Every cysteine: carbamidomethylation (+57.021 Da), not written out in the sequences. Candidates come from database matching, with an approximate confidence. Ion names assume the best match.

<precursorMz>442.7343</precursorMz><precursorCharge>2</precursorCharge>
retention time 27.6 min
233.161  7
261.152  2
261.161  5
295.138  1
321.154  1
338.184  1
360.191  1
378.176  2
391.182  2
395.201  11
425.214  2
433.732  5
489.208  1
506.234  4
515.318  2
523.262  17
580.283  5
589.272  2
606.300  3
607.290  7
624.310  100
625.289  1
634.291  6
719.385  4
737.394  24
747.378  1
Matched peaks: a2 = 233.161, b2 = 261.161, y2-17 = 321.154, y2 = 338.184, y6-18(2+) = 360.191, y3-17 = 378.176, y3 = 395.201, p-18(2+) = 433.732, y4-17 = 506.234, y4 = 523.262, y5-18 = 606.300, y5-17 = 607.290, y5 = 624.310, y6-18 = 719.385, y6 = 737.394
Peptide candidates:
* FLTQGYR, confident
Modified residues: none
Chemical formula: C41H61N11O11
Calculated mass: 883.4552 Da
Intensity explained: 89%
Backbone bonds with an ion: 5 of 6
Protein match: GTP cyclohydrolase 1 (folE, A0ABY6HWY0)
Organism: Candidatus Lokiarchaeum
Order not shown by the fragments: Y6-R7

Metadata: Sample origin: Candidatus Lokiarchaeum ossiferum. The sample: material: formaldehyde-crosslinked cell lysate; treatment: anti-Lokiactin antibody pull-down; extract: immunoprecipitation, on-bead digest. Protein digestion was performed with trypsin. Analysis was carried out on timsTOF HT.